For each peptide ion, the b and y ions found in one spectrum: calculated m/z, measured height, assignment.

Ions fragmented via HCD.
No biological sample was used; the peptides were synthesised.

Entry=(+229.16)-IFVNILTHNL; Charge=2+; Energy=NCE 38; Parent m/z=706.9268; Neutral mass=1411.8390
m/z (Th),Relative intensity,Annotation
246.145,90,y2
343.254,230,b1
383.204,340,y3
484.251,110,y4
490.323,260,b2
584.358,80,b8²⁺
589.391,270,b3
597.336,30,y5
641.379,110,b9²⁺
703.434,1000,b4
816.518,780,b5
929.602,450,b6
1030.650,360,b7
1070.599,10,y9
//

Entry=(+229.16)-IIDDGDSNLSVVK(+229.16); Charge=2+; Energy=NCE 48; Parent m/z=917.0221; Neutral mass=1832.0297
m/z (Th),Relative intensity,Annotation
343.254,1000,b1
376.276,490,y1
456.338,230,b2
475.344,220,y2
571.365,320,b3
574.413,50,y3
661.445,50,y4
686.392,240,b4
743.414,50,b5
774.529,10,y5
858.441,170,b6
945.473,40,b7
1059.516,90,b8
1172.600,10,b9
//

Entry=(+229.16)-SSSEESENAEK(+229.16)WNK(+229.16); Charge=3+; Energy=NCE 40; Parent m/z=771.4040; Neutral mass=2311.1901
m/z (Th),Relative intensity,Annotation
317.202,570,b1
376.276,790,y1
404.234,370,b2
490.319,840,y2
491.266,250,b3
517.332,450,y4²⁺
581.853,190,y5²⁺
617.371,250,y6²⁺
620.309,700,b4
674.393,290,y7²⁺
676.398,1000,y3
738.914,110,y8²⁺
749.352,760,b5
782.430,210,y9²⁺
818.907,370,b11²⁺
836.383,430,b6
846.951,110,y10²⁺
911.473,100,y11²⁺
911.947,160,b12²⁺
954.989,140,y12²⁺
965.426,560,b7
968.968,180,b13²⁺
998.505,130,y13²⁺
1150.506,330,b9
1162.698,120,y5
1279.549,480,b10
1347.779,70,y7
1476.821,30,y8
1563.853,50,y9
1636.807,30,b11
1692.896,20,y10
//

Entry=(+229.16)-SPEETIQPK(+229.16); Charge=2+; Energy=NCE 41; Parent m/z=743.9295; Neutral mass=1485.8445
m/z (Th),Relative intensity,Annotation
317.202,510,b1
376.276,240,y1
473.328,1000,y2
543.298,150,b3
601.387,90,y3
672.340,250,b4
714.471,40,y4
773.388,310,b5
815.519,40,y5
886.472,110,b6
944.561,20,y6
1014.531,110,b7
1170.657,30,y8
//

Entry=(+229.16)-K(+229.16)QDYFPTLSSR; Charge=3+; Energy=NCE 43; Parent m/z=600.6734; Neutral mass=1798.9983
m/z (Th),Relative intensity,Annotation
175.119,320,y1
262.151,40,y2
294.218,90,b1²⁺
330.687,10,y6²⁺
349.183,50,y3
358.247,50,b2²⁺
415.760,1000,b3²⁺
462.267,60,y4
497.292,190,b4²⁺
563.315,50,y5
570.826,160,b5²⁺
587.428,30,b1
619.353,30,b6²⁺
660.367,190,y6
669.877,30,b7²⁺
807.436,50,y7
813.451,20,b10²⁺
830.514,50,b3
970.499,100,y8
993.577,20,b4
1085.526,10,y9
1140.645,10,b5
1213.585,20,y10
//

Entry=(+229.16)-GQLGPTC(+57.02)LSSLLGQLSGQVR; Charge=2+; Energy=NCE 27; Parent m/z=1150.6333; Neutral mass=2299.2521
m/z (Th),Relative intensity,Annotation
175.119,450,y1
274.187,110,y2
287.192,110,b1
415.250,420,b2
459.267,160,y4
528.334,1000,b3
546.299,160,y5
585.356,640,b4
659.383,190,y6
783.456,220,b6
787.442,110,y7
844.464,440,y8
943.487,210,b7
957.548,260,y9
1056.571,220,b8
1143.603,360,b9
1157.664,230,y11
1244.696,210,y12
1343.719,130,b11
1357.780,130,y13
1456.803,190,b12
1772.932,180,y17
//

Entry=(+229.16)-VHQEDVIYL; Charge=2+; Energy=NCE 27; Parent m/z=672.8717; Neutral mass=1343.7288
m/z (Th),Relative intensity,Annotation
295.165,230,y2
362.203,20,b4²⁺
408.249,20,y3
419.716,360,b5²⁺
466.298,20,b2
469.251,1000,b6²⁺
525.793,400,b7²⁺
594.356,10,b3
607.324,60,b8²⁺
838.426,30,b5
937.494,80,b6
1050.578,100,b7
//

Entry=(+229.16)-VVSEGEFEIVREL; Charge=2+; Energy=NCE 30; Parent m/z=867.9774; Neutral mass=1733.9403
m/z (Th),Relative intensity,Annotation
329.239,1000,b1
417.246,90,y3
428.307,520,b2
515.339,210,b3
516.314,110,y4
629.398,230,y5
644.382,280,b4
701.403,70,b5
737.909,410,b11²⁺
802.430,250,b12²⁺
830.446,360,b6
905.509,190,y7
977.514,130,b7
1034.552,60,y8
1091.573,270,y9
1106.557,400,b8
1219.641,200,b9
1220.616,230,y10
1307.648,360,y11
1318.709,80,b10
1406.716,520,y12
//

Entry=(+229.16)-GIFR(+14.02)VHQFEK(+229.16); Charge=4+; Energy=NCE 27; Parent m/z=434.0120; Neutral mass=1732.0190
m/z (Th),Relative intensity,Annotation
318.534,30,b6³⁺
326.697,30,y3²⁺
359.234,50,b4²⁺
361.220,280,b7³⁺
376.276,430,y1
390.726,20,y4²⁺
400.276,20,b2
408.768,50,b5²⁺
410.243,40,b8³⁺
453.257,60,b9³⁺
477.298,1000,b6²⁺
505.318,480,y2
541.327,390,b7²⁺
614.861,40,b8²⁺
652.387,240,y3
//

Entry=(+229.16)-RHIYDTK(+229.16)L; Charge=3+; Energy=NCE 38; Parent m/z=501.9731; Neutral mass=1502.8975
m/z (Th),Relative intensity,Annotation
132.102,10,y1
193.639,40,b1²⁺
262.169,130,b2²⁺
318.711,100,b3²⁺
386.271,130,b1
400.242,110,b4²⁺
457.756,1000,b5²⁺
489.360,200,y2
508.280,60,b6²⁺
523.330,50,b2
559.824,30,y7²⁺
590.407,560,y3
636.414,50,b3
705.434,300,y4
799.478,10,b4
868.498,230,y5
914.505,90,b5
981.582,40,y6
1015.552,20,b6
1118.641,20,y7
//

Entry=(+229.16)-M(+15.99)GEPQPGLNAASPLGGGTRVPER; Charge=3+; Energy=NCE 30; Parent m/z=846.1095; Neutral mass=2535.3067
m/z (Th),Relative intensity,Annotation
175.119,320,y1
377.206,100,b1
401.214,140,y3
434.227,20,b2
436.241,20,y8²⁺
464.752,20,y9²⁺
500.283,80,y4
563.270,340,b3
569.820,140,y11²⁺
613.336,100,y12²⁺
648.855,40,y13²⁺
660.322,20,b4
684.373,60,y14²⁺
741.395,60,y15²⁺
788.381,300,b5
874.974,300,y18²⁺
928.496,40,y9
987.529,1000,y20²⁺
1019.023,40,b19²⁺
1052.051,40,y21²⁺
1055.539,40,b8
1068.557,60,b20²⁺
1080.561,320,y22²⁺
1138.633,80,y11
1181.605,260,b22²⁺
1225.665,60,y12
1398.688,40,b12
//

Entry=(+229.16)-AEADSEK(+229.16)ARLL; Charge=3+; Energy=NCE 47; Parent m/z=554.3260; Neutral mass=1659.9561
m/z (Th),Relative intensity,Annotation
132.102,90,y1
245.186,100,y2
301.207,450,b1
401.287,90,y3
415.295,70,y5²⁺
430.250,660,b2
472.324,120,y4
479.816,20,y6²⁺
501.287,360,b3
523.332,370,y7²⁺
580.845,30,y8²⁺
595.327,260,b7²⁺
616.314,1000,b4
630.845,160,b8²⁺
680.885,50,y10²⁺
703.346,230,b5
832.389,160,b6
1045.657,40,y7
1160.684,30,y8
//

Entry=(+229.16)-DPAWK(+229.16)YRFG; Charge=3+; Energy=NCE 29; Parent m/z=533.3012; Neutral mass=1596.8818
m/z (Th),Relative intensity,Annotation
223.108,20,y2
345.197,540,b1
442.250,10,b2
513.287,40,b3
528.816,160,b5²⁺
543.308,10,y6²⁺
610.347,40,b6²⁺
627.353,1000,y8²⁺
//